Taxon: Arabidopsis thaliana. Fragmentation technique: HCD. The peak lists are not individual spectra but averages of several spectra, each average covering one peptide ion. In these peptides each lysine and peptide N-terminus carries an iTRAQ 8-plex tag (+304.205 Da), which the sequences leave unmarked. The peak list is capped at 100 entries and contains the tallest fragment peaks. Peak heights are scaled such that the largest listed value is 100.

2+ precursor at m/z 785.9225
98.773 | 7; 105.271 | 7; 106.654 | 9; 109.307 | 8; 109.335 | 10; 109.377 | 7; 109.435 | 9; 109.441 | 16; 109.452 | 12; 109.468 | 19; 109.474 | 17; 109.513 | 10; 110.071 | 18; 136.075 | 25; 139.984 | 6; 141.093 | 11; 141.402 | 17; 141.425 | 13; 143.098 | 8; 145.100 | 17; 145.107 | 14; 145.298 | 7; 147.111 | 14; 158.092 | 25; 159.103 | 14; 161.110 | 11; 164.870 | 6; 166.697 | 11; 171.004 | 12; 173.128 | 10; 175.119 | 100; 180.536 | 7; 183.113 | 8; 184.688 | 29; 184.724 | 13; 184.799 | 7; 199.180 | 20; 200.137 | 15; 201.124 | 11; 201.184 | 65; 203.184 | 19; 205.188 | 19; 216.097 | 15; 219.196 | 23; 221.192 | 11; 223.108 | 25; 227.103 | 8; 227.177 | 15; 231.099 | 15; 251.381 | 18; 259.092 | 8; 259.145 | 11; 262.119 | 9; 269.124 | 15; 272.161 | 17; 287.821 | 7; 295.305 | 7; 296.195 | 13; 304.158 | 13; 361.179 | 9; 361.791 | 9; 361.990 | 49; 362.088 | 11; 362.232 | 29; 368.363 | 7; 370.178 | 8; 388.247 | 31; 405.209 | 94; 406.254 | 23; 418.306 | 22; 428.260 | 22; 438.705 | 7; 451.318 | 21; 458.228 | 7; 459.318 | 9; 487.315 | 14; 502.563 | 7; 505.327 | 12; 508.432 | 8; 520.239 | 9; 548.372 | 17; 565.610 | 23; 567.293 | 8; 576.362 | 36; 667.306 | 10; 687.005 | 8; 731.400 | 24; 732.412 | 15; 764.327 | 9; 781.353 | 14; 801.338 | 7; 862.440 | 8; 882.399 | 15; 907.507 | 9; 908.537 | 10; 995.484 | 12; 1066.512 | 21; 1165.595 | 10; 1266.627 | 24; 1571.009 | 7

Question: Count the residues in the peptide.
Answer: The peptide has 11 residues.

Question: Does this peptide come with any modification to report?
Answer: Negative.

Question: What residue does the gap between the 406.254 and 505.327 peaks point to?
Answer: The peaks are 99.073 apart, matching valine (V) with residue mass 99.068.

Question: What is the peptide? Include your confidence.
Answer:
1) TVALTNFDTER (prob. 0.99)

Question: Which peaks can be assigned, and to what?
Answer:
| m/z | ion |
|---|---|
| 175.119 | y1 |
| 304.158 | y2 |
| 405.209 | y3 |
| 520.239 | y4 |
| 667.306 | y5 |
| 781.353 | y6 |
| 882.399 | y7 |
| 995.484 | y8 |
| 1066.512 | y9 |
| 1165.595 | y10 |
| 406.254 | b1 |
| 505.327 | b2 |
| 576.362 | b3 |
| 158.092 | y1-NH3 |
| 764.327 | y6-NH3 |
| 487.315 | b2-H2O |
| 548.372 | a3 |

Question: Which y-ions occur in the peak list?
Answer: y1, y2, y3, y4, y5, y6, y7, y8, y9 and y10.

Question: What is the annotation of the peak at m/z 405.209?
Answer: m/z 405.209 is assigned as y3, that is, the last 3 residues (TER), charge 1+.